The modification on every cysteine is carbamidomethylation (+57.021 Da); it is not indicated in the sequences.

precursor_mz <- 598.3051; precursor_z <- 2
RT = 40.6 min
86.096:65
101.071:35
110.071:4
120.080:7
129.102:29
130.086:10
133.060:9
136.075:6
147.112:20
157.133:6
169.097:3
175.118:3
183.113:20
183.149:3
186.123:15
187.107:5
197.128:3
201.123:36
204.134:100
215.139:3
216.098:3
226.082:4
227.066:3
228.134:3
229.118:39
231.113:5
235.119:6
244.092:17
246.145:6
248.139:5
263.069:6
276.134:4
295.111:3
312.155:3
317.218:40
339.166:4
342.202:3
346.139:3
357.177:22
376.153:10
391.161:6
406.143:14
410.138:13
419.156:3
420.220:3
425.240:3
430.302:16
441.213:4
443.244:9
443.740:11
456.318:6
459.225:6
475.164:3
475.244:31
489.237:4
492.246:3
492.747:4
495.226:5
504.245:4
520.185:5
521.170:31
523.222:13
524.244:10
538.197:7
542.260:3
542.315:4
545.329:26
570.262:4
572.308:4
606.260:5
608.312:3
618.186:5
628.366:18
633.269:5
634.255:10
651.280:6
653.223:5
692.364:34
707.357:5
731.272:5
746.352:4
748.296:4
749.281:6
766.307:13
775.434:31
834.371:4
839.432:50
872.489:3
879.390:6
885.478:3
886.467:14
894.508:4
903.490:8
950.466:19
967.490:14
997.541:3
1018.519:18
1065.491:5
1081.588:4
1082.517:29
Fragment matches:
86.096: L/I immonium
101.071: Q immonium
120.080: F immonium
129.102: y1-H2O
130.086: y1-NH3
147.112: y1
186.123: y2-H2O
187.107: y2-NH3
201.123: a2
204.134: y2
216.098: int(DQ-CO)
229.118: b2
244.092: int(DQ)
248.139: int(QF-CO)
263.069: int(M(ox)D)
276.134: int(QF)
295.111: int(FM(ox))
317.218: y3
339.166: b3-H2O
342.202: int(DLI)
357.177: b3
376.153: int(M(ox)DL)
391.161: int(DQF)
410.138: int(FM(ox)D)
420.220: y7++
430.302: y4
475.244: y8-H2O++
489.237: int(M(ox)DLI)
504.245: b4
523.222: int(FM(ox)DL)
538.197: int(DQFM(ox))
545.329: y5
628.366: y6-CH4SO
633.269: b5-H2O
634.255: b5-NH3
651.280: b5
692.364: y6
748.296: b6-H2O
749.281: b6-NH3
766.307: b6
775.434: y7-CH4SO
839.432: y7
879.390: b7
903.490: y8-CH4SO
950.466: y8-NH3
967.490: y8
1018.519: y9-CH4SO
1065.491: y9-NH3
1082.517: y9
Peptide: LDQFM(ox)DLIGK (confidence 0.99)
Modified residues: oxidation on M5 | Molecular formula: C53H86N12O17S | Calculated monoisotopic mass: 1194.5955 Da | Matched intensity: 75% | Neutral mass: 1194.596 Da | Residues the ladder does not order: none

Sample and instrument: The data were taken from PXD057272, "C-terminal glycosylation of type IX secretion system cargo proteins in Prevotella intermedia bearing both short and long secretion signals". The specimen is from Prevotella intermedia ATCC 25611 = DSM 20706. Sample conditions: strain: ATCC 25611; medium: brain-heart infusion and tryptic soy broth with hemin, vitamin K and cysteine; time: 24 h growth. Cleavage enzyme: trypsin. The instrument used was Orbitrap Fusion Lumos.